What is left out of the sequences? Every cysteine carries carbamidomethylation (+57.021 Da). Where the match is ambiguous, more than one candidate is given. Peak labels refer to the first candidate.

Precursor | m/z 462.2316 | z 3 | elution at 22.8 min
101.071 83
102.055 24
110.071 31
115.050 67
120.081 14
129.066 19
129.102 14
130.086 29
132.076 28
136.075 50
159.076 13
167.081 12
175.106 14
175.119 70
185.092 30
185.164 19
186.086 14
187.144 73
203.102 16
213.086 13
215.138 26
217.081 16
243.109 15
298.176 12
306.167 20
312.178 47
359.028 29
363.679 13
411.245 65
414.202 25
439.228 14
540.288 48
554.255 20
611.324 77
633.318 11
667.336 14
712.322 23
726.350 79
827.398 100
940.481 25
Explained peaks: 101.071 [Imm-Q]; 102.055 [Imm-E]; 110.071 [Imm-H]; 115.050 [b2]; 175.106 [internal-TT-CO]; 175.119 [y1]; 185.092 [internal-TT-H2O]; 186.086 [internal-GQ]; 187.144 [internal-TL-CO]; 203.102 [internal-TT]; 215.138 [internal-TL]; 217.081 [internal-TD]; 243.109 [b3]; 306.167 [y5²⁺]; 312.178 [y2]; 363.679 [y6²⁺]; 411.245 [y3]; 414.202 [y7²⁺]; 540.288 [y4]; 611.324 [y5]; 726.350 [y6]; 827.398 [y7]; 940.481 [y8]
Peptide: GGQTTLTDAEVHR - near certain
Modifications: none; Molecular formula: C56H93N19O22; Theoretical neutral mass: 1383.6743 Da; Mass error: -0.9 ppm; Explained intensity: 75%; Bond coverage: 10 of 12; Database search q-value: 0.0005; Precursor neutral mass: 1383.673 Da; Order taken from the database: none

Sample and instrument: The digestion used trypsin. The instrument used was Q Exactive.